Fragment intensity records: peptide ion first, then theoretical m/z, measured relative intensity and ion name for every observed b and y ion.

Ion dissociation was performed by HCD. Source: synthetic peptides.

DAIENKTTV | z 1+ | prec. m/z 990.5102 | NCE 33
mass: 187.0713 height: 330 annotation: b2
mass: 300.1554 height: 939 annotation: b3
mass: 429.1980 height: 509 annotation: b4
mass: 448.2766 height: 539 annotation: y4
mass: 543.2409 height: 230 annotation: b5
mass: 562.3195 height: 410 annotation: y5
mass: 671.3359 height: 110 annotation: b6
mass: 691.3621 height: 150 annotation: y6
mass: 772.3835 height: 999 annotation: b7
mass: 873.4312 height: 110 annotation: b8

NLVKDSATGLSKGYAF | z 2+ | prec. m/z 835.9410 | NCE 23
mass: 228.1343 height: 400 annotation: b2
mass: 327.2027 height: 400 annotation: b3
mass: 672.8433 height: 400 annotation: y13++
mass: 717.8830 height: 599 annotation: b14++
mass: 722.3776 height: 400 annotation: y14++
mass: 753.4016 height: 999 annotation: b15++

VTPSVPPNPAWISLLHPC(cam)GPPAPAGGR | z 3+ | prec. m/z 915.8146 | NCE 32
mass: 201.1234 height: 86 annotation: b2
mass: 289.1619 height: 25 annotation: y3
mass: 298.1761 height: 25 annotation: b3
mass: 385.2082 height: 37 annotation: b4
mass: 457.2518 height: 49 annotation: y5
mass: 484.2766 height: 37 annotation: b5
mass: 518.7533 height: 160 annotation: y11++
mass: 587.2827 height: 37 annotation: y12++
mass: 625.3416 height: 25 annotation: y7
mass: 722.3944 height: 99 annotation: y8
mass: 743.8828 height: 25 annotation: y15++
mass: 779.4158 height: 74 annotation: y9
mass: 800.4249 height: 25 annotation: y16++
mass: 893.4645 height: 49 annotation: y17++
mass: 939.4465 height: 37 annotation: y10
mass: 977.5095 height: 210 annotation: y19++
mass: 1034.5309 height: 62 annotation: y20++
mass: 1036.4993 height: 493 annotation: y11
mass: 1083.0573 height: 148 annotation: y21++
mass: 1131.5836 height: 999 annotation: y22++
mass: 1173.5582 height: 160 annotation: y12
mass: 1181.1179 height: 12 annotation: y23++
mass: 1286.6422 height: 49 annotation: y13
mass: 1399.7263 height: 37 annotation: y14
mass: 1486.7583 height: 86 annotation: y15
mass: 1599.8424 height: 37 annotation: y16
mass: 1954.0116 height: 25 annotation: y19

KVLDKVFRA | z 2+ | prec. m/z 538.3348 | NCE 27
mass: 228.1707 height: 120 annotation: b2
mass: 246.1561 height: 20 annotation: y2
mass: 310.6976 height: 20 annotation: y5++
mass: 341.2547 height: 80 annotation: b3
mass: 368.2110 height: 30 annotation: y6++
mass: 393.2245 height: 70 annotation: y3
mass: 424.7531 height: 300 annotation: y7++
mass: 456.2816 height: 230 annotation: b4
mass: 474.2873 height: 380 annotation: y8++
mass: 492.2929 height: 180 annotation: y4
mass: 493.8109 height: 130 annotation: b8++
mass: 584.3766 height: 80 annotation: b5
mass: 620.3879 height: 430 annotation: y5
mass: 683.4450 height: 20 annotation: b6
mass: 735.4148 height: 400 annotation: y6
mass: 830.5134 height: 20 annotation: b7
mass: 848.4988 height: 999 annotation: y7
mass: 947.5673 height: 350 annotation: y8

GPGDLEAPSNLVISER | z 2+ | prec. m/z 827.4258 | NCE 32
mass: 155.0815 height: 70 annotation: b2
mass: 175.1190 height: 70 annotation: y1
mass: 212.1030 height: 60 annotation: b3
mass: 304.1616 height: 20 annotation: y2
mass: 327.1299 height: 310 annotation: b4
mass: 391.1936 height: 100 annotation: y3
mass: 440.2140 height: 80 annotation: b5
mass: 504.2776 height: 90 annotation: y4
mass: 507.7826 height: 20 annotation: y9++
mass: 543.3011 height: 10 annotation: y10++
mass: 569.2566 height: 50 annotation: b6
mass: 603.3461 height: 60 annotation: y5
mass: 640.2937 height: 80 annotation: b7
mass: 716.4301 height: 30 annotation: y6
mass: 798.9150 height: 20 annotation: y15++
mass: 830.4730 height: 20 annotation: y7
mass: 917.5051 height: 50 annotation: y8
mass: 1014.5579 height: 999 annotation: y9
mass: 1085.5950 height: 470 annotation: y10
mass: 1214.6376 height: 330 annotation: y11
mass: 1327.7216 height: 100 annotation: y12
mass: 1442.7485 height: 20 annotation: y13
mass: 1499.7700 height: 40 annotation: y14

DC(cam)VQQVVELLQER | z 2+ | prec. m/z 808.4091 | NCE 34
mass: 175.1190 height: 220 annotation: y1
mass: 276.0649 height: 999 annotation: b2
mass: 304.1616 height: 120 annotation: y2
mass: 375.1333 height: 340 annotation: b3
mass: 432.2201 height: 310 annotation: y3
mass: 503.1919 height: 160 annotation: b4
mass: 545.3042 height: 310 annotation: y4
mass: 631.2504 height: 160 annotation: b5
mass: 658.3882 height: 320 annotation: y5
mass: 730.3188 height: 120 annotation: b6
mass: 787.4308 height: 500 annotation: y6
mass: 829.3873 height: 20 annotation: b7
mass: 886.4993 height: 869 annotation: y7
mass: 958.4299 height: 20 annotation: b8
mass: 985.5677 height: 529 annotation: y8
mass: 1113.6262 height: 430 annotation: y9
mass: 1241.6848 height: 280 annotation: y10
mass: 1340.7533 height: 50 annotation: y11

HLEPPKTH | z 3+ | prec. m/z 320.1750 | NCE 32
mass: 156.0768 height: 999 annotation: y1
mass: 241.6397 height: 88 annotation: y4++
mass: 251.1503 height: 970 annotation: b2
mass: 257.1244 height: 720 annotation: y2
mass: 290.1661 height: 176 annotation: y5++
mass: 380.1928 height: 500 annotation: b3
mass: 385.2194 height: 206 annotation: y3
mass: 477.2456 height: 88 annotation: b4
mass: 482.2722 height: 441 annotation: y4
mass: 579.3250 height: 176 annotation: y5

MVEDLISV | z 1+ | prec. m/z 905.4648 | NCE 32
mass: 205.1183 height: 40 annotation: y2
mass: 231.1162 height: 450 annotation: b2
mass: 318.2024 height: 20 annotation: y3
mass: 360.1588 height: 290 annotation: b3
mass: 475.1857 height: 999 annotation: b4
mass: 588.2698 height: 480 annotation: b5
mass: 701.3538 height: 50 annotation: b6
mass: 788.3859 height: 20 annotation: b7

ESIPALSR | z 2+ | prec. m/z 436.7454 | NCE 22
mass: 217.0819 height: 80 annotation: b2
mass: 262.1510 height: 70 annotation: y2
mass: 272.1661 height: 929 annotation: y5++
mass: 328.7081 height: 60 annotation: y6++
mass: 330.1660 height: 30 annotation: b3
mass: 375.2350 height: 50 annotation: y3
mass: 446.2722 height: 70 annotation: y4
mass: 543.3250 height: 999 annotation: y5
mass: 656.4090 height: 40 annotation: y6

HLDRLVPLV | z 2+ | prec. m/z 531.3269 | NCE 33
mass: 118.0863 height: 60 annotation: y1
mass: 231.1703 height: 90 annotation: y2
mass: 251.1503 height: 160 annotation: b2
mass: 261.6428 height: 90 annotation: b4++
mass: 318.1848 height: 80 annotation: b5++
mass: 328.2231 height: 350 annotation: y3
mass: 367.7190 height: 619 annotation: b6++
mass: 416.2454 height: 759 annotation: b7++
mass: 427.2915 height: 10 annotation: y4
mass: 472.7874 height: 270 annotation: b8++
mass: 522.2783 height: 60 annotation: b4
mass: 635.3624 height: 140 annotation: b5
mass: 696.4767 height: 40 annotation: y6
mass: 734.4308 height: 999 annotation: b6
mass: 811.5036 height: 300 annotation: y7
mass: 924.5877 height: 330 annotation: y8
mass: 944.5676 height: 130 annotation: b8

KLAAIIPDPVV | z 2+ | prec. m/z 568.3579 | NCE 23
mass: 118.0863 height: 80 annotation: y1
mass: 217.1547 height: 30 annotation: y2
mass: 314.2074 height: 200 annotation: y3
mass: 384.2605 height: 20 annotation: b4
mass: 411.7578 height: 60 annotation: b8++
mass: 429.2344 height: 20 annotation: y4
mass: 460.2842 height: 999 annotation: b9++
mass: 497.3446 height: 430 annotation: b5
mass: 509.8184 height: 200 annotation: b10++
mass: 526.2871 height: 350 annotation: y5
mass: 610.4286 height: 460 annotation: b6
mass: 639.3712 height: 340 annotation: y6
mass: 707.4814 height: 20 annotation: b7
mass: 822.5084 height: 699 annotation: b8
mass: 919.5612 height: 230 annotation: b9
mass: 1018.6295 height: 160 annotation: b10

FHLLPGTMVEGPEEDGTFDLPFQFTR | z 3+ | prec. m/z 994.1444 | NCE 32
mass: 175.1190 height: 100 annotation: y1
mass: 276.1666 height: 80 annotation: y2
mass: 285.1346 height: 290 annotation: b2
mass: 398.2187 height: 679 annotation: b3
mass: 423.2350 height: 160 annotation: y3
mass: 454.7531 height: 30 annotation: y7++
mass: 511.3027 height: 290 annotation: b4
mass: 551.2936 height: 110 annotation: y4
mass: 665.3770 height: 10 annotation: b6
mass: 698.3621 height: 90 annotation: y5
mass: 766.4246 height: 70 annotation: b7
mass: 769.3714 height: 10 annotation: b14++
mass: 795.4148 height: 999 annotation: y6
mass: 897.4651 height: 160 annotation: b8
mass: 899.9178 height: 40 annotation: y15++
mass: 908.4988 height: 370 annotation: y7
mass: 928.4285 height: 20 annotation: y16++
mass: 996.5335 height: 120 annotation: b9
mass: 1023.5258 height: 270 annotation: y8
mass: 1125.5762 height: 130 annotation: b10
mass: 1170.5942 height: 210 annotation: y9
mass: 1182.5975 height: 100 annotation: b11
mass: 1235.5652 height: 10 annotation: y22++
mass: 1271.6418 height: 60 annotation: y10
mass: 1328.6633 height: 140 annotation: y11
mass: 1408.6930 height: 30 annotation: b13
mass: 1443.6903 height: 120 annotation: y12
mass: 1537.7356 height: 20 annotation: b14
mass: 1572.7329 height: 30 annotation: y13
mass: 1652.7625 height: 10 annotation: b15
mass: 1701.7755 height: 20 annotation: y14
mass: 1798.8282 height: 10 annotation: y15
mass: 1855.8497 height: 20 annotation: y16